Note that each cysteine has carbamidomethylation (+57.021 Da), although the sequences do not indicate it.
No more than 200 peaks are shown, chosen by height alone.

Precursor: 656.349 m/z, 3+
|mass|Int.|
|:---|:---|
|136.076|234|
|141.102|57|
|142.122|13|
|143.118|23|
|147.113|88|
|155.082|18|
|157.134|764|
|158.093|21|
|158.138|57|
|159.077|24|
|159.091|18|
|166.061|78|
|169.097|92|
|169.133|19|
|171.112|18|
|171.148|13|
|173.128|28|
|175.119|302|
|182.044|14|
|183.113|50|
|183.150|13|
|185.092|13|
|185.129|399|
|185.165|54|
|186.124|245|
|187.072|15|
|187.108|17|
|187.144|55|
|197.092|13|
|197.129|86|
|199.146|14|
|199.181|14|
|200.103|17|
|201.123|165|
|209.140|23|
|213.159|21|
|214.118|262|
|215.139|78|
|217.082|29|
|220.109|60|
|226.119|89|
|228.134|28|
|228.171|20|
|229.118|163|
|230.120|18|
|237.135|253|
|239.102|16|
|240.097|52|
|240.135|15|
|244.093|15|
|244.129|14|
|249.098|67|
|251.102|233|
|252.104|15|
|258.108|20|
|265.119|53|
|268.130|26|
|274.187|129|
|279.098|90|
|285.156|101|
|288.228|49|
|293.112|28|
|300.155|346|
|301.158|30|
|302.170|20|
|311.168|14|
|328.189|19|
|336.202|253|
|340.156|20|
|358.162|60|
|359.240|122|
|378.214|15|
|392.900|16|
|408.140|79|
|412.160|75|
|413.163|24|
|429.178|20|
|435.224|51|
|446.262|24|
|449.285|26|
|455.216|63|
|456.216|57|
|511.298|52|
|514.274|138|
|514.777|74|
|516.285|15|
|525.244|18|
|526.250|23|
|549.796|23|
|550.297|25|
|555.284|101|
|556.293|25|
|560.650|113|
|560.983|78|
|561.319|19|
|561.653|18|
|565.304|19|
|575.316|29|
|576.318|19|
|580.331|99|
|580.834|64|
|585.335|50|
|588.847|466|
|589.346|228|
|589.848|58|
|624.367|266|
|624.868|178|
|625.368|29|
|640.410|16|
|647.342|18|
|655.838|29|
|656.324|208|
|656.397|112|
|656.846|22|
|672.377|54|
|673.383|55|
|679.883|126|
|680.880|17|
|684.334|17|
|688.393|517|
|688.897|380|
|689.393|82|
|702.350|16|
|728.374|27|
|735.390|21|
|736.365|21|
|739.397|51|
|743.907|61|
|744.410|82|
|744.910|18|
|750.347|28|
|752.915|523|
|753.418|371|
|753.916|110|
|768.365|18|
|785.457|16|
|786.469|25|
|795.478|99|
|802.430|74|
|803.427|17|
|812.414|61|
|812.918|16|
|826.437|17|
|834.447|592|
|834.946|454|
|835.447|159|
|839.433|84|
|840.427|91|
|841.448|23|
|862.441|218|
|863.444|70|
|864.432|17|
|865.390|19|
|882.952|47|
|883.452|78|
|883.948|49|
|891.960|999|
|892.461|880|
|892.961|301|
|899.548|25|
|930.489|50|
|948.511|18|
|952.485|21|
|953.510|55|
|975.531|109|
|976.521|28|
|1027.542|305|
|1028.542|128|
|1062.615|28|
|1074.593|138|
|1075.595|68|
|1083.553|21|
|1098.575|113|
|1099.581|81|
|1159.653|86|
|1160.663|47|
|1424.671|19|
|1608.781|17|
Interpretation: ALDYEQAPGARPLPEALR [very strong]
Modifications: none; Chemical formula: C87H139N25O27; Monoisotopic mass: 1966.0272 Da; Bonds covered: 12 of 17; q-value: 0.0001; Protein: Sigma-54 dependent transcriptional regulator (MXAN_5680, Q1D0K5); Protein positions: 558-575; Taxon: Myxococcus xanthus; Order not fixed by the main ion series: P8-R11, P12-L13, P14-E15
Peak labels: y_1 +R (175.119), y_3 +AL (359.240), y_5 +PE (585.335), y_7 +PL (795.478), y_11^2 (588.847), y_12^2 +A (624.367), y_13^2 +Q (688.393), y_14^2 +E (752.915), y_15^2 +Y (834.447), y_16^2 +D (891.960), y_17^2 +L (948.511), b_2 +AL (185.129), b_3 +D (300.155), b_16^2 (840.427), y_1-NH3 (158.093), y_10-NH3 (1062.615), y_11-NH3 (1159.653), y_11-NH3^2 (580.331), y_13-NH3^2 (679.883), y_14-H2O^2 (743.907), y_16-H2O^2 (882.952), y_16-NH3^2 (883.452), a_2 (157.134), int. AP-CO (141.102), int. PG (155.082), int. AP (169.097), int. QA (200.103), int. LD-CO (201.123), int. APG (226.119), int. LD (229.118), int. EQ-H2O (240.097), int. DY-CO (251.102), int. EQ (258.108), int. YE-CO (265.119), int. DY (279.098), int. YE (293.112), int. DYE (408.140), immonium Y (136.076), a_2+i (158.138), int. LD+i (230.120), int. DY-CO+i (252.104), b_3+i (301.158), y_11-NH3^2+i (580.834), y_11^2+i (589.346), y_11^2+2i (589.848), y_12^2+i (624.868), y_12^2+2i (625.368), y_13^2+i (688.897), y_13^2+2i (689.393), y_14-H2O^2+i (744.410), y_14-H2O^2+2i (744.910), y_14^2+i (753.418), y_14^2+2i (753.916), y_15^2+i (834.946), y_15^2+2i (835.447), y_16-NH3^2+i (883.948), y_16^2+i (892.461), y_16^2+2i (892.961), y_11-NH3+i (1160.663)

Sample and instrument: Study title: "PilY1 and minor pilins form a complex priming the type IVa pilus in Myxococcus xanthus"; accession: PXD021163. The sample was obtained from Myxococcus xanthus DK 1622. Experimental condition: strain: DK1622 derivative. Proteolytic enzyme: trypsin. Instrument = Q Exactive.